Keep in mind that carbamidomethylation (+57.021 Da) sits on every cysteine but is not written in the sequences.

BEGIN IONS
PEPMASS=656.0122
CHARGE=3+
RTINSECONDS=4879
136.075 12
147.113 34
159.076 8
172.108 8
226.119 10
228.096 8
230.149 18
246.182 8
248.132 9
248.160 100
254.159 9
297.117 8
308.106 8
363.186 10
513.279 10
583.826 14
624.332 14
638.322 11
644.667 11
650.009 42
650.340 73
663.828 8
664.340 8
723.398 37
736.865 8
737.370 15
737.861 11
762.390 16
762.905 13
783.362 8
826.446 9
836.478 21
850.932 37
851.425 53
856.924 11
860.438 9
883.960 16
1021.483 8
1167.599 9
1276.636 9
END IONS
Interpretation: QADKFNRPIICFIDTK (prob. 0.90)
Modifications: only the fixed ones
Elemental formula: C88H140N24O25S
Matched intensity: 67%
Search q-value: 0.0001
Taxon: Bacillus atrophaeus
Order not fixed by the main ion series: Q1-A2, K4-R7, P8-I10, C11-I13
Annotated peaks: 248.160 y2, 650.340 precursor-NH3 3+, 851.425 b14-NH3 2+, 650.009 precursor-H2O 3+, 850.932 b14-H2O 2+, 147.113 y1, 230.149 y2-H2O, 883.960 y14 2+, 737.370 b12-NH3 2+, 583.826 b10-NH3 2+, 363.186 y3, 254.159 RP internal, 826.446 y13 2+, 860.438 b7, 172.108 a2, 663.828 b11-NH3 2+, 783.362 y6, 297.117 b3-H2O, 736.865 b12-H2O 2+, 308.106 CF internal

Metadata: The sample material stems from Bacillus atrophaeus ATCC 9372. Experimental condition: strain: ATCC 9372; material: spores; extract: SDS-PAGE single band, trypsin digest. Proteolysis was carried out with trypsin. MS instrument: Q Exactive HF.